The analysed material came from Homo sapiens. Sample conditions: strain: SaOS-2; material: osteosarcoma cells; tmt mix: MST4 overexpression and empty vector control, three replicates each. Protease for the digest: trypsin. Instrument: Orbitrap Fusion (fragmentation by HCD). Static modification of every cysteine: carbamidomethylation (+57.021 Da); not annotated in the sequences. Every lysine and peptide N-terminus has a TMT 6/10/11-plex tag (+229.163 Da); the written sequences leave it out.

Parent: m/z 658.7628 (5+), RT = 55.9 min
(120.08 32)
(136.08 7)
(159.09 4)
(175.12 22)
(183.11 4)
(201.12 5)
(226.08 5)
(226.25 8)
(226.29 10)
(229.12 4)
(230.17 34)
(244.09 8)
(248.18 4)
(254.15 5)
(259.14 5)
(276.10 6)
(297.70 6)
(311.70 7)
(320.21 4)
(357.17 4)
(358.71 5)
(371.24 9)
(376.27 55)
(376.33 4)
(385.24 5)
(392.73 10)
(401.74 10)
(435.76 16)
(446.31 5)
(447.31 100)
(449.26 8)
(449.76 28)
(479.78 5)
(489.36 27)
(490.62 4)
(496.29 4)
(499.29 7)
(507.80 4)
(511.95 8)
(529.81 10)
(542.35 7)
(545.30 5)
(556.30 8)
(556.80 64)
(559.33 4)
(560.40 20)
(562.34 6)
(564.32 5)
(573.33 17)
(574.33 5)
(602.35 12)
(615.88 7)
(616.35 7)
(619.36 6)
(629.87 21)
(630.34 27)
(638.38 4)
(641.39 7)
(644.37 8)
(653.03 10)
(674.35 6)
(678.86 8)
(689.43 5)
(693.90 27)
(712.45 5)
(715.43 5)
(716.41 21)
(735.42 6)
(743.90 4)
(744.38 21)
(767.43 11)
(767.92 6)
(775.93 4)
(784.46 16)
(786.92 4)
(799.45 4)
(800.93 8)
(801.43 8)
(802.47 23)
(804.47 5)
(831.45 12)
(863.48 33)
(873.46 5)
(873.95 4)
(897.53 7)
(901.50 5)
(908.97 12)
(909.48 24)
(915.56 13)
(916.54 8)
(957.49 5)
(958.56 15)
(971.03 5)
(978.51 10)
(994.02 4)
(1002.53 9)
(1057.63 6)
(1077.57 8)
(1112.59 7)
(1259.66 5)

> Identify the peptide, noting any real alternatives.
VNKEESLQM[Oxidation]QVQDILEQNEALK
Confidence: 99%

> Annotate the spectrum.
230.17 whole tag | 376.27 y_1 | 489.36 y_2 | 529.81 b_5(2+) | 560.40 y_3 | 564.32 b_6-18(2+) | 573.33 b_6(2+) | 629.87 b_7(2+) | 689.43 y_4 | 693.90 b_8(2+) | 767.43 b_9(2+) | 831.45 b_10(2+) | 994.02 b_13-17(2+) | 1002.53 b_13(2+)

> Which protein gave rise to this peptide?
Kinectin (KTN1, Q86UP2), residues 561 to 582.

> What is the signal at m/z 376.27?
At m/z 376.27: y_1, corresponding to the last residue (K), charge 1+.

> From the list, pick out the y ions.
y1, y2, y3 and y4.

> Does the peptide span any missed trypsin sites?
1 missed: after K3.